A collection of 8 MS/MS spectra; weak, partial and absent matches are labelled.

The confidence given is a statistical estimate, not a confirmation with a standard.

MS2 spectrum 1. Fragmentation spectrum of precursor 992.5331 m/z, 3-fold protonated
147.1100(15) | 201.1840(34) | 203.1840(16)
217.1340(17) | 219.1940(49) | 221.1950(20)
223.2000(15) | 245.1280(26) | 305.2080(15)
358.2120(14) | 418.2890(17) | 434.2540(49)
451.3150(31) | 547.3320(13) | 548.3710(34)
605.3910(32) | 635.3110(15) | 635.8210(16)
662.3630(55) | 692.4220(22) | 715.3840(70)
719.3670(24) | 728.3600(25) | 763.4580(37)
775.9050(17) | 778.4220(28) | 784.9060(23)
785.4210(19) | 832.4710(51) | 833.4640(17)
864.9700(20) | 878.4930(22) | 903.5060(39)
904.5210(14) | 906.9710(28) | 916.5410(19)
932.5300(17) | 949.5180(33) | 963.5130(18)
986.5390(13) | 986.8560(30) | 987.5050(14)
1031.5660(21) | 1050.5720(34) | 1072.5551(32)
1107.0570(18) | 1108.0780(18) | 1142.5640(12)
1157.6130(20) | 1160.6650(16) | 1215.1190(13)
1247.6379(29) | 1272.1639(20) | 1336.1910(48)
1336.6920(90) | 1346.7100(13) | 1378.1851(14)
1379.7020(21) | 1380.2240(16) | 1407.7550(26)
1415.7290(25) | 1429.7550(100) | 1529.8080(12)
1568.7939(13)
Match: unknown
Precursor neutral mass: 2974.577 Da

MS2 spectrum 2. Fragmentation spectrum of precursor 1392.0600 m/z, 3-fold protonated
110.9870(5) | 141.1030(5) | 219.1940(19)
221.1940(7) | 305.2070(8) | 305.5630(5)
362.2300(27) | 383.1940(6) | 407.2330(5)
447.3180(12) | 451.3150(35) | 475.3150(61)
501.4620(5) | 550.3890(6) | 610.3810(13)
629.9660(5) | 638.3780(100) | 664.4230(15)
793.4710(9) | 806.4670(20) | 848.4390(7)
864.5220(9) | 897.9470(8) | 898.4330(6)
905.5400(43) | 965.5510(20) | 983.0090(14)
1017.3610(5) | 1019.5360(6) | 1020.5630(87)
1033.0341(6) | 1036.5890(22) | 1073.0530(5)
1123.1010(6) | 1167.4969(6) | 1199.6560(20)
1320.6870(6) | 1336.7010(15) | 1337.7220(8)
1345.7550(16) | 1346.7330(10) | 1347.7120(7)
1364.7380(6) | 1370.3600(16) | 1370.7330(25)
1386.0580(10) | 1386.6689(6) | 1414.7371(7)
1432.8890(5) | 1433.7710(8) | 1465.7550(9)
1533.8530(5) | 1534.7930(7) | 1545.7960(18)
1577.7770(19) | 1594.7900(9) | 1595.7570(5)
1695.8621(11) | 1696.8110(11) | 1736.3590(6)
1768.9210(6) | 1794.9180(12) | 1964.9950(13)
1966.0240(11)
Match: (+304.21)-GIYPAVDPLDSTSTM(+15.99)LQVGIVTEEHYATAENVK(+304.21) as its M+1 isotope (90%); alternatively (+304.21)-GIYPAVDPLDSTSTM(+15.99)LQ(+0.98)VGIVTEEHYATAENVK(+304.21) (5%)
Chemical formula: C170[13C]14H294N44[15N]2O61S
Protein's organism: Phaeodactylum tricornutum
Precursor neutral mass: 4173.158 Da (M+1 peak)
Peaks accounted for (best match):
* 451.3150 = y1
* 550.3890 = y2
* 664.4230 = y3
* 793.4710 = y4
* 864.5220 = y5
* 965.5510 = y6
* 1036.5890 = y7
* 1199.6560 = y8
* 1336.7010 = y9
* 1465.7550 = y10
* 1594.7900 = y11
* 1695.8621 = y12
* 848.4390 = y12^2
* 1794.9180 = y13
* 897.9470 = y13^2
* 1964.9950 = y15
* 983.0090 = y15^2
* 1320.6870 = y21^2
* 1414.7371 = y23^2
* 362.2300 = b1
* 475.3150 = b2
* 638.3780 = b3
* 806.4670 = b5
* 905.5400 = b6
* 1020.5630 = b7
* 1345.7550 = b10
* 1577.7770 = y11-17
* 447.3180 = a2
* 610.3810 = a3
* 1386.0580 = parent-17^3
* 383.1940 = int PAVD

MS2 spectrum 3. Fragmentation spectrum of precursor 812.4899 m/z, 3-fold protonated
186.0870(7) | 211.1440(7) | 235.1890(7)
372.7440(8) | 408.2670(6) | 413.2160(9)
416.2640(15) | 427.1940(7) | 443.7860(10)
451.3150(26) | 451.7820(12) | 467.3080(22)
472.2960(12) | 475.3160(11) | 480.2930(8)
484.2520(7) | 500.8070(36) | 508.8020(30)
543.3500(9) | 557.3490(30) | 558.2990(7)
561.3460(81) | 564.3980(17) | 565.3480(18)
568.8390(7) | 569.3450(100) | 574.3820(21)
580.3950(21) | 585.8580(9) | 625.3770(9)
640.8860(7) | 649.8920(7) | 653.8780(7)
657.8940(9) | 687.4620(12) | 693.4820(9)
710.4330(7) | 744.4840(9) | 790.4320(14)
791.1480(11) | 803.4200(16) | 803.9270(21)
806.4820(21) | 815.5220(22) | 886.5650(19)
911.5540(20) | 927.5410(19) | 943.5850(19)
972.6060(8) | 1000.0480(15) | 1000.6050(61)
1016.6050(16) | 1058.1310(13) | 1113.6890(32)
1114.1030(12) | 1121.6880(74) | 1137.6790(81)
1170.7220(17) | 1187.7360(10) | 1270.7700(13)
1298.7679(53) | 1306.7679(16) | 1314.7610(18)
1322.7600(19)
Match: (+304.21)-VAVLGAAGGIGQP(+15.99)LSM(+15.99)LLK(+304.21) (45%)
Precursor neutral mass: 2434.448 Da
Peaks accounted for:
* 451.3150 = y1
* 564.3980 = y2
* 911.5540 = y5
* 1137.6790 = y7
* 569.3450 = y7^2
* 1322.7600 = y9
* 1016.6050 = y18^2
* 475.3160 = b2
* 574.3820 = b3
* 687.4620 = b4
* 744.4840 = b5
* 815.5220 = b6
* 886.5650 = b7
* 943.5850 = b8
* 1000.6050 = b9
* 1113.6890 = b10
* 1170.7220 = b11
* 1298.7679 = b12
* 972.6060 = a9
* 1270.7700 = a12
* 791.1480 = parent-64^3
* 806.4820 = parent-18^3
* 186.0870 = int GQ

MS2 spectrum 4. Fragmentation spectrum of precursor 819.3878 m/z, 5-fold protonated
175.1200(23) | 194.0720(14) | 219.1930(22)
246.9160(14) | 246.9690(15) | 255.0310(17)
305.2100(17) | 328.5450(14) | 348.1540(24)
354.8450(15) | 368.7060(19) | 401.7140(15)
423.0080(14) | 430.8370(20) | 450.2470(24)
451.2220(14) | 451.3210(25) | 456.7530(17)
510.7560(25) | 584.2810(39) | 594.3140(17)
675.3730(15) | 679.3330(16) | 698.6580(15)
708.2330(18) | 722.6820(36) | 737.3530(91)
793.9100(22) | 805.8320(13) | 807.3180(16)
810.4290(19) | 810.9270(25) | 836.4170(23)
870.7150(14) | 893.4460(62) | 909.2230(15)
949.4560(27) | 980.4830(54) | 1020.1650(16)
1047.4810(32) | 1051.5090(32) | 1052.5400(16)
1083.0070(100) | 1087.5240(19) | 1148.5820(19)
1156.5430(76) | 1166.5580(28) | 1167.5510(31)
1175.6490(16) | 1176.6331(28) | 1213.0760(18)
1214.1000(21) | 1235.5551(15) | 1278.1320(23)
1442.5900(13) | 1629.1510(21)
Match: (+304.21)-AVETDEAM(+15.99)AFSEQHNLAFIETSALDASGVDTAFQR as its M+1 isotope (90%)
Chemical formula: C169[13C]7H271N46[15N]O63S
Protein's organism: Phaeodactylum tricornutum
Precursor neutral mass: 4091.903 Da (M+1 peak)
Peaks accounted for:
* 175.1200 = y1
* 450.2470 = y3
* 737.3530 = y6
* 836.4170 = y7
* 893.4460 = y8
* 980.4830 = y9
* 1051.5090 = y10
* 1166.5580 = y11
* 1167.5510 = b8
* 1047.4810 = b16^2
* 1083.0070 = b17^2
* 1156.5430 = b18^2
* 1213.0760 = b19^2
* 305.2100 = cleaved tag

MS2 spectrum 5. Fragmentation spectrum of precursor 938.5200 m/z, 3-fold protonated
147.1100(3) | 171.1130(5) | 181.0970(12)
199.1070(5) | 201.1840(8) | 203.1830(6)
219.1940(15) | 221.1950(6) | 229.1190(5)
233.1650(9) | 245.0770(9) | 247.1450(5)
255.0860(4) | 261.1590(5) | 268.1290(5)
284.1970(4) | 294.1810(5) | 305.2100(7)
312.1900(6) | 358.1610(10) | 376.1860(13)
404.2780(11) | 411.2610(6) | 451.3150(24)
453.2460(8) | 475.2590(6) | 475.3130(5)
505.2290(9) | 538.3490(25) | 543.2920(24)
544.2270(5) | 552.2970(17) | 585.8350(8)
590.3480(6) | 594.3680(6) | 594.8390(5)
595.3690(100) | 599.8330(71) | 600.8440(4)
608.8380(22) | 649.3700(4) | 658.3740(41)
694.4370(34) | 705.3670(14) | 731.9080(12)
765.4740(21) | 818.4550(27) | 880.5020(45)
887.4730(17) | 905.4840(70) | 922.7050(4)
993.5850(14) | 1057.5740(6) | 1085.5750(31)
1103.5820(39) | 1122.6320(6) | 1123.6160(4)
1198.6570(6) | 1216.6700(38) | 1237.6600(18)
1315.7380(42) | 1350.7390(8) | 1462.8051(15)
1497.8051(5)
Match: (+304.21)-VADDLSPTIVFIDEIDAVGSK(+304.21) as its M+1 isotope (99%)
Chemical formula: C112[13C]14H206N28[15N]2O41
Protein's organism: Phaeodactylum tricornutum
Precursor neutral mass: 2812.538 Da (M+1 peak)
Peaks accounted for:
* 451.3150 = y1
* 538.3490 = y2
* 595.3690 = y3
* 694.4370 = y4
* 765.4740 = y5
* 880.5020 = y6
* 993.5850 = y7
* 1122.6320 = y8
* 1237.6600 = y9
* 1350.7390 = y10
* 1497.8051 = y11
* 404.2780 = b1
* 475.3130 = b2
* 590.3480 = b3
* 705.3670 = b4
* 818.4550 = b5
* 905.4840 = b6
* 1103.5820 = b8
* 1216.6700 = b9
* 1315.7380 = b10
* 1462.8051 = b11
* 887.4730 = b6-18
* 1085.5750 = b8-18
* 1198.6570 = b9-18
* 171.1130 = int AV
* 181.0970 = int PT-18
* 199.1070 = int PT
* 229.1190 = int DL
* 233.1650 = int FI-28
* 245.0770 = int DE
* 247.1450 = int VF
* 261.1590 = int FI
* 294.1810 = int PTI-18
* 312.1900 = int PTI
* 358.1610 = int IDE
* 376.1860 = int FID
* 411.2610 = int PTIV
* 505.2290 = int FIDE
* 305.2100 = cleaved tag

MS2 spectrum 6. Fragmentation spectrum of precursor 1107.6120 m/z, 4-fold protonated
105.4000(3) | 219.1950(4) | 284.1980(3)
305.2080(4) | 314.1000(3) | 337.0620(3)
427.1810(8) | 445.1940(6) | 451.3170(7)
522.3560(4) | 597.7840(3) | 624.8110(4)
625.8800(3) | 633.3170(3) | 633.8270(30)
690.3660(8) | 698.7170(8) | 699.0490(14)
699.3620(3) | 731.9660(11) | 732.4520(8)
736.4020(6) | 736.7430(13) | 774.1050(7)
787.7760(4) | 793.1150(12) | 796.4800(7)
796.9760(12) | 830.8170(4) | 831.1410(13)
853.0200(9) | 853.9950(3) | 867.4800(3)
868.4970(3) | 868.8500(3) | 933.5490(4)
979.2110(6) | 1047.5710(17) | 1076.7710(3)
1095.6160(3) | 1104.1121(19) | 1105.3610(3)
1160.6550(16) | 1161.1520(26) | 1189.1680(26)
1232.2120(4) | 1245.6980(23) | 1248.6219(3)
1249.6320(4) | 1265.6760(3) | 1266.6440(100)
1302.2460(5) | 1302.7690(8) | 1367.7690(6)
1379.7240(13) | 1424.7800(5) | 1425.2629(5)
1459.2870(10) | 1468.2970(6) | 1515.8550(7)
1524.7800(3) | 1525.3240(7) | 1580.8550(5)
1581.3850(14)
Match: (+304.21)-AK(+304.21)IEAELVEIC(+57.02)NDILGIIEDSLIPNSTSEEAK(+304.21) as its M+1 isotope (90%)
Chemical formula: C172[13C]21H325N46[15N]3O65S
Protein's organism: Phaeodactylum tricornutum
Precursor neutral mass: 4426.419 Da (M+1 peak)
Peaks accounted for:
* 451.3170 = y1
* 522.3560 = y2
* 867.4800 = y5
* 1266.6440 = y9
* 633.8270 = y9^2
* 1379.7240 = y10
* 690.3660 = y10^2
* 625.8800 = b6^2
* 731.9660 = b8^2
* 796.4800 = b9^2
* 853.0200 = b10^2
* 1047.5710 = b13^2
* 1104.1121 = b14^2
* 1160.6550 = b15^2
* 1189.1680 = b16^2
* 1245.6980 = b17^2
* 1302.2460 = b18^2
* 1248.6219 = y9-18
* 1249.6320 = y9-17
* 1459.2870 = b21-17^2
* 284.1980 = int ILG
* 445.1940 = int IEDS
* 796.9760 = b9^2+i
* 1161.1520 = b15^2+i

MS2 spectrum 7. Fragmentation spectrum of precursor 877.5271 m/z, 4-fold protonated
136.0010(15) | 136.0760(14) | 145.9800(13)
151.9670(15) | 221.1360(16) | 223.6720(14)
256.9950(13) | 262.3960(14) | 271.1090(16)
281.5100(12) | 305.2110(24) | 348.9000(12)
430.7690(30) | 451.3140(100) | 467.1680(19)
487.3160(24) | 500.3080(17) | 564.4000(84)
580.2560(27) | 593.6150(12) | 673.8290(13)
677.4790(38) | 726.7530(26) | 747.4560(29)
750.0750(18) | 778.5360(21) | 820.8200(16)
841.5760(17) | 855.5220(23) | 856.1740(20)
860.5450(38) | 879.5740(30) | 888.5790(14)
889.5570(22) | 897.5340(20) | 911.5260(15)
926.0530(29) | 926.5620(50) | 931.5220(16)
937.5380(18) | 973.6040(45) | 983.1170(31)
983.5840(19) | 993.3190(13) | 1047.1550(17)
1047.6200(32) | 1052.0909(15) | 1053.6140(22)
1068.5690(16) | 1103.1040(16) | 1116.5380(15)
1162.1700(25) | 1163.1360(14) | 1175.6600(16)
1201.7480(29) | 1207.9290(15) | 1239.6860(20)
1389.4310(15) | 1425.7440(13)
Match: (+304.21)-LSELLLLDVTPLSLGLETAGGVMTTLIK(+304.21) as its M+1 isotope (90%)
Chemical formula: C145[13C]14H277N35[15N]2O47S
Protein's organism: Phaeodactylum tricornutum
Precursor neutral mass: 3506.079 Da (M+1 peak)
Peaks accounted for:
* 451.3140 = y1
* 564.4000 = y2
* 677.4790 = y3
* 778.5360 = y4
* 879.5740 = y5
* 747.4560 = b4
* 860.5450 = b5
* 1201.7480 = b8
* 487.3160 = b2-18
* 305.2110 = cleaved tag

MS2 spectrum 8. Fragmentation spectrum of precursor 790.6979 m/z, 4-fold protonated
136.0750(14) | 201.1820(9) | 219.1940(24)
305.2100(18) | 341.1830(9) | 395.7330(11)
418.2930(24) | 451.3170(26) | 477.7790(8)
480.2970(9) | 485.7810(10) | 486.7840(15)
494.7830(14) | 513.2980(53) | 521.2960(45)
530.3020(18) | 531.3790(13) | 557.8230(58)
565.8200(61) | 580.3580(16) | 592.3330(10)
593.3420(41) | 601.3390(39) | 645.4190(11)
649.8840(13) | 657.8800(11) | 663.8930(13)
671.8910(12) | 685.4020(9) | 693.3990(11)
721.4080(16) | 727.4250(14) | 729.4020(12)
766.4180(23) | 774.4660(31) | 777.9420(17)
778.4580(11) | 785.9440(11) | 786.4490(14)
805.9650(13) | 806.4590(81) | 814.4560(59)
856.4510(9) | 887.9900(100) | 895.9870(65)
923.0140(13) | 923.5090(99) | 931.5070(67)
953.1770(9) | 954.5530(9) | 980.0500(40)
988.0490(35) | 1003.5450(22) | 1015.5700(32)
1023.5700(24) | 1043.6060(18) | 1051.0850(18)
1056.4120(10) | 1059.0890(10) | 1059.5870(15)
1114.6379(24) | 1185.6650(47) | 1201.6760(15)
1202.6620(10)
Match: (+304.21)-IINEP(+15.99)TAAAIAYGLDQK(+304.21)GEEK(+304.21) (35%)
Precursor neutral mass: 3158.762 Da
Peaks accounted for:
* 451.3170 = y1
* 580.3580 = y2
* 766.4180 = y4
* 663.8930 = y6^2
* 721.4080 = y7^2
* 777.9420 = y8^2
* 806.4590 = y9^2
* 887.9900 = y10^2
* 592.3330 = y10^3
* 923.5090 = y11^2
* 980.0500 = y12^2
* 1015.5700 = y13^2
* 1051.0850 = y14^2
* 418.2930 = b1
* 531.3790 = b2
* 645.4190 = b3
* 774.4660 = b4
* 1059.5870 = b7
* 1201.6760 = b9
* 136.0750 = immonium Y
* 305.2100 = cleaved tag

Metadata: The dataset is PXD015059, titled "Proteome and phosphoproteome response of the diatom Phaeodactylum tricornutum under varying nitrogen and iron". The sample originates from Phaeodactylum tricornutum. For digestion, trypsin was used. Source instrument: LTQ Orbitrap Velos.